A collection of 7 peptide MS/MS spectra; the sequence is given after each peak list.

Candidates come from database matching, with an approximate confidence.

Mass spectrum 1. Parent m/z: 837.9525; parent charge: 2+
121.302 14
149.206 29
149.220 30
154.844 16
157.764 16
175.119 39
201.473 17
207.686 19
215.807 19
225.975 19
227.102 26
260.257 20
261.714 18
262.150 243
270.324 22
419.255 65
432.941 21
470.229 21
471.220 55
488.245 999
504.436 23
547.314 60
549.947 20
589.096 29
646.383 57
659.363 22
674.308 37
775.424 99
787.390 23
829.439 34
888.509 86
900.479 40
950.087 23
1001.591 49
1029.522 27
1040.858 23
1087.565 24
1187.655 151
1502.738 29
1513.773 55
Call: (tmtpro)-NQVELIADPESR
Match confidence: 99%
Identified fragments:
y1: 175.119
internal PE: 227.102
y2: 262.150
b1: 419.255
y4-H2O: 470.229
y4-NH3: 471.220
y4: 488.245
b2: 547.314
b3: 646.383
y6: 674.308
b4: 775.424
y7: 787.390
p-NH3^2: 829.439
b5: 888.509
y8: 900.479
b6: 1001.591
y9: 1029.522
b8: 1187.655

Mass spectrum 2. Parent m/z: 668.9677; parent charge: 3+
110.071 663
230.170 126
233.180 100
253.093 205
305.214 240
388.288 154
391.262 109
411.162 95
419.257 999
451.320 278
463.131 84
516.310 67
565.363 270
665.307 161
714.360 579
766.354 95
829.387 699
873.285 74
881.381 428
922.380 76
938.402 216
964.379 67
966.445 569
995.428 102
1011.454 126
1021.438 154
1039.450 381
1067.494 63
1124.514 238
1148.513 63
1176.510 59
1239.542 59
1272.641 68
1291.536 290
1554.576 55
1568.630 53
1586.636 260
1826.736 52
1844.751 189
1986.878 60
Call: [+304.2071]-NPC[+45.9877]TDGTHDC[+45.9877]NK[+304.2071]
Match confidence: 90%
Identified fragments:
imm(H): 110.071
internal HD: 253.093
intact tag: 305.214
a1: 391.262
internal DGTH: 411.162
b1: 419.257
y1: 451.320
internal PC[+45.9877]TD: 463.131
b2: 516.310
y2: 565.363
b3: 665.307
y3: 714.360
b4: 766.354
y4: 829.387
b5: 881.381
b6: 938.402
y5: 966.445
a7: 1011.454
b7-H2O: 1021.438
b7: 1039.450
y6: 1067.494
y7: 1124.514
a8: 1148.513
b8: 1176.510
y8: 1239.542
b9: 1291.536
b11: 1554.576
y11-H2O: 1568.630
y11: 1586.636

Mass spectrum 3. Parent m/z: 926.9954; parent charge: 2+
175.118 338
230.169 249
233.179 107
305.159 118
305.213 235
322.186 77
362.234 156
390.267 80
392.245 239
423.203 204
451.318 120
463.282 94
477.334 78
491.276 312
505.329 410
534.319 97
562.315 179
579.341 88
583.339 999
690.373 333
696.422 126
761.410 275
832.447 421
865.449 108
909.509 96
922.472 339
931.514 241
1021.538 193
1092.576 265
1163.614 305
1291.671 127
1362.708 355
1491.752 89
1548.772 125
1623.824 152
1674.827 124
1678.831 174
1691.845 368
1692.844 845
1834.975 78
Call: (tmtpro)-GEAQAAVGSGGGVSVFR
Match confidence: 99%
Identified fragments:
y1: 175.118
y2-NH3: 305.159
intact tag: 305.213
y2: 322.186
b1: 362.234
a2: 463.282
b2: 491.276
a3: 534.319
b3: 562.315
b4: 690.373
b5: 761.410
b6: 832.447
y9: 865.449
y10: 922.472
b7: 931.514
y11: 1021.538
y12: 1092.576
y13: 1163.614
y14: 1291.671
y15: 1362.708
y16: 1491.752

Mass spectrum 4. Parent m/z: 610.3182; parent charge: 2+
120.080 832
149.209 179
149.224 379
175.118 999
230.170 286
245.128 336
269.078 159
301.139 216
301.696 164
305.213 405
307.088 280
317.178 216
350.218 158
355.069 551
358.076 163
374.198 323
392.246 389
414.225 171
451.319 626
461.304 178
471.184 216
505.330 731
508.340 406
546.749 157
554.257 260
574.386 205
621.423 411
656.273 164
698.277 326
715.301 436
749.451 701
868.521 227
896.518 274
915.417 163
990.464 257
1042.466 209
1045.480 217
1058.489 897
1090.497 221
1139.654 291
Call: [+304.2071]-SLPFFC[+45.9877]R
Match confidence: 90%
Identified fragments:
imm(F): 120.080
y1: 175.118
intact tag: 305.213
y2-NH3: 307.088
b1: 392.246
y3: 471.184
b2: 505.330
a3: 574.386
y5-NH3: 698.277
y5: 715.301
b4: 749.451
a5: 868.521
b5: 896.518

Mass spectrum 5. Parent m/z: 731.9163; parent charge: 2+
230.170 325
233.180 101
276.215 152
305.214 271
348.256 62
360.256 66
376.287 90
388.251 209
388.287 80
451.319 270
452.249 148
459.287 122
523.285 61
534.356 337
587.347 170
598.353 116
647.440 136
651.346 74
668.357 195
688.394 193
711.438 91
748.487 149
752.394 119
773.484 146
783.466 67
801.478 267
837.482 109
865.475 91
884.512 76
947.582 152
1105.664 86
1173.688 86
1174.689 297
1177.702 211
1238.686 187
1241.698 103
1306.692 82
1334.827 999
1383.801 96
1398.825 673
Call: (tmtpro)-M(ox)AQTIM(ox)K(tmtpro)
Match confidence: 90%
Identified fragments:
intact tag: 305.214
y1: 451.319
b1: 452.249
b2-CH4SO: 459.287
b2: 523.285
y2-CH4SO: 534.356
b3-CH4SO: 587.347
y2: 598.353
y3-CH4SO: 647.440
b3: 651.346
b4-CH4SO: 688.394
y3: 711.438
y4-CH4SO: 748.487
b4: 752.394
b5-CH4SO: 801.478
a5: 837.482
b5: 865.475
y6-CH4SO: 947.582

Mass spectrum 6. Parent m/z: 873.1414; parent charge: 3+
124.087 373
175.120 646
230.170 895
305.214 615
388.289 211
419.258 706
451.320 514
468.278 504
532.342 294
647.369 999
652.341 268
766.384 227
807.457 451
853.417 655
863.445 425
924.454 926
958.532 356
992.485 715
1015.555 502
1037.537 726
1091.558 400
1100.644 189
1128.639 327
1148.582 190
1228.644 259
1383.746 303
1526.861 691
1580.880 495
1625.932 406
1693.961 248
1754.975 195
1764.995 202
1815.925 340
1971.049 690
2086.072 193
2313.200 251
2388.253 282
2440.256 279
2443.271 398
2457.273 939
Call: (tmtpro)-NIDSEEVGK(tmtpro)IASNSATAFR
Match confidence: 99%
Identified fragments:
y1: 175.120
intact tag: 305.214
b1: 419.258
b2: 532.342
b3: 647.369
y6: 652.341
y7: 766.384
y8: 853.417
b5: 863.445
y9: 924.454
b6: 992.485
y10: 1037.537
b7: 1091.558
b8: 1148.582
y12: 1526.861
b9: 1580.880
y13: 1625.932
b10: 1693.961
y14: 1754.975
b11: 1764.995
y16: 1971.049
y17: 2086.072

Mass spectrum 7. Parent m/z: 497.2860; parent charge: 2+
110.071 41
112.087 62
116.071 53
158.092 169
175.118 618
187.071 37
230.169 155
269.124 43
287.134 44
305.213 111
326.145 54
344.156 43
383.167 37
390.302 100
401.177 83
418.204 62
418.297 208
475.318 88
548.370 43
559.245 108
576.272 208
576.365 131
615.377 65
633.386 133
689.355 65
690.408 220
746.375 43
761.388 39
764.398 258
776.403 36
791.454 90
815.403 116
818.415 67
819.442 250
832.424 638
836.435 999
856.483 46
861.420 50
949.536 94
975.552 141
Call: (tmtpro)-LGTGGER
Match confidence: 99%
Identified fragments:
imm(R-NH3): 112.087
y1-NH3: 158.092
y1: 175.118
internal GE: 187.071
y2-NH3: 287.134
intact tag: 305.213
y3-NH3: 344.156
a1: 390.302
y4-NH3: 401.177
y4: 418.204
b1: 418.297
b2: 475.318
a3: 548.370
y6-NH3: 559.245
y6: 576.272
b3: 576.365
b4-H2O: 615.377
b4: 633.386
b5: 690.408

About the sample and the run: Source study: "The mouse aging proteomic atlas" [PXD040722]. Taxon: Mus musculus. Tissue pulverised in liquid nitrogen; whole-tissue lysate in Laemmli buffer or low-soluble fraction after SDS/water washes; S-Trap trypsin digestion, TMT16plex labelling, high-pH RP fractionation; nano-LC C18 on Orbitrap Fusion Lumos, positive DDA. Digest: trypsin. Analysis was carried out on Orbitrap Fusion Lumos.